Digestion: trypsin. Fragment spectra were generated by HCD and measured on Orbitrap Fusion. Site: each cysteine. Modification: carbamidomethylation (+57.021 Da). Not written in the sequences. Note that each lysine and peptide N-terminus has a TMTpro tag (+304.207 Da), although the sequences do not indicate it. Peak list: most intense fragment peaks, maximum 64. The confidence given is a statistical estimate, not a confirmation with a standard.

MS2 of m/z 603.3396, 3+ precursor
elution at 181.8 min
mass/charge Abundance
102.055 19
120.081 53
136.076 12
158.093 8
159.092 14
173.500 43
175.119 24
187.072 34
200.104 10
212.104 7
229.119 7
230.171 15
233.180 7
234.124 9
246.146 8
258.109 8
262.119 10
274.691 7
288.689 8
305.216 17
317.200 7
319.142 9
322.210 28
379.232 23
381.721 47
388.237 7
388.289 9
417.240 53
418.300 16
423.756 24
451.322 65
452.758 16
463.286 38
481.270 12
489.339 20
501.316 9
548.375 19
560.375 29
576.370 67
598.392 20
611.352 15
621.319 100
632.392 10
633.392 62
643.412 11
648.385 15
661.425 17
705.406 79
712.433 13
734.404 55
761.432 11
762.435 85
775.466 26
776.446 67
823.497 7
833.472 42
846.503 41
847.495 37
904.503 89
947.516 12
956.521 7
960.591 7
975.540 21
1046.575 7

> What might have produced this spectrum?
SALGEAAGAAGFNVLR
P(correct): 0.99

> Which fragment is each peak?
175.119 [y1 +R], 501.316 [y4 +NVL], 648.385 [y5 +F], 705.406 [y6 +G], 776.446 [y7 +A], 452.758 [y9^2 +GA], 975.540 [y10 +A], 1046.575 [y11 +A], 463.286 [b2 +SA], 576.370 [b3 +L], 633.392 [b4 +G], 762.435 [b5 +E], 833.472 [b6 +A], 904.503 [b7 +A], 158.093 [y1-NH3], 548.375 [a3], 187.072 [int(GE)], 200.104 [int(AAG)], 234.124 [int(FN-CO)], 258.109 [int(GEA)], 262.119 [int(FN)], 319.142 [int(GFN)], 102.055 [imm(E)], 120.081 [imm(F)], 305.216 [cleaved tag]